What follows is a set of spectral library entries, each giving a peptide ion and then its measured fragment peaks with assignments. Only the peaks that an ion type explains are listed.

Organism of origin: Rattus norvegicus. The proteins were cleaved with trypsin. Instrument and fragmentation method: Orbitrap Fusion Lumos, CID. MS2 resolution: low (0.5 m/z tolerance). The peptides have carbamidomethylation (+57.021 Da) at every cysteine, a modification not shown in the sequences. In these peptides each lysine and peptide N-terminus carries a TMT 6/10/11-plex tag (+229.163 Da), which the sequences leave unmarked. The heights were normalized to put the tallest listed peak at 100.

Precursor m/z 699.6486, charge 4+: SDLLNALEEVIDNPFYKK
367.4 9 y2²⁺
376.3 10 y1
422.3 22 b6²⁺
448.9 22 y3²⁺
478.9 30 b7²⁺
543.5 39 b8²⁺
571.0 73 y5²⁺ or y10³⁺
607.8 61 b9²⁺
627.9 35 y6²⁺
657.5 100 b10²⁺
685.6 86 y7²⁺
714.2 32 b11²⁺
733.4 20 y2
741.9 72 y8²⁺
771.3 4 b12²⁺
772.4 8 b5
791.7 26 y9²⁺
828.7 11 b13²⁺
843.5 23 b6
844.5 8 b6 iso1
856.2 28 y10²⁺
877.1 4 b14²⁺
920.7 30 y11²⁺
950.7 5 b15²⁺
956.6 21 b7
957.6 9 b7 iso1
1085.7 5 b8
1214.7 7 b9
1215.6 4 b9 iso1
1313.8 5 b10
Assignment confidence: 0.99

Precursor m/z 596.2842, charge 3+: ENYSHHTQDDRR
175.2 4 y1
313.2 9 y2-H2O
331.2 20 y2
446.4 6 y3
464.3 12 y7²⁺
499.3 6 b6²⁺
550.0 9 b7²⁺
576.1 19 y9²⁺
590.4 100 precursor-H2O³⁺
613.9 8 b8²⁺
671.5 28 b9²⁺
715.0 4 y11²⁺
720.0 23 b10-H2O²⁺
723.3 5 b4
728.9 88 b10²⁺
806.9 34 b11²⁺
842.5 3 b5-H2O
860.4 13 b5
861.5 3 b5 iso1
Assignment confidence: 0.99

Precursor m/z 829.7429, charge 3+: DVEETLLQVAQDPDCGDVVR
459.0 16 b6²⁺ or y8²⁺
515.4 40 b7²⁺
571.9 3 y10-H2O²⁺
573.2 3 b3
579.5 11 b8²⁺
616.3 4 y11²⁺
629.0 100 b9²⁺
655.4 6 b10-H2O²⁺
664.6 58 b10²⁺
665.9 5 y12²⁺
702.4 3 b4
705.3 6 y6
728.8 40 b11²⁺
776.9 10 b12-H2O²⁺
802.4 3 y7-H2O
916.6 20 b6
917.4 60 y8
918.4 25 y8 iso1
958.4 4 y17²⁺
1029.6 15 b7
1030.6 7 b7 iso1
1032.5 48 y9
1033.5 15 y9 iso1
1143.5 4 y10-NH3
1157.6 27 b8
1158.7 9 b8 iso1
1160.6 15 y10
1161.6 8 y10 iso1
1231.6 14 y11
1232.6 9 y11 iso1
1256.7 17 b9
1257.8 10 b9 iso1
1327.8 6 b10
1330.6 3 y12
1570.9 6 b12
Assignment confidence: 0.99

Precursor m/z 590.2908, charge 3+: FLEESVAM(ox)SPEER
373.8 7 y6-H2O²⁺
382.7 5 y6²⁺
418.3 36 y7²⁺
433.2 8 y3
458.8 73 b6-H2O²⁺ or y8-H2O²⁺
467.8 100 y8²⁺ or b6²⁺
503.4 60 b7²⁺
530.3 25 y4
531.2 9 y4 iso1
568.0 10 b8-H2O²⁺
576.7 62 b8²⁺
617.3 45 y5
618.3 9 y5 iso1
620.2 15 b9²⁺
746.3 12 y6-H2O
748.4 8 b4
764.3 37 y6
765.4 7 y6 iso1
835.4 64 b5 or y7
934.5 31 b6 or y8
1005.5 10 b7
Assignment confidence: 0.99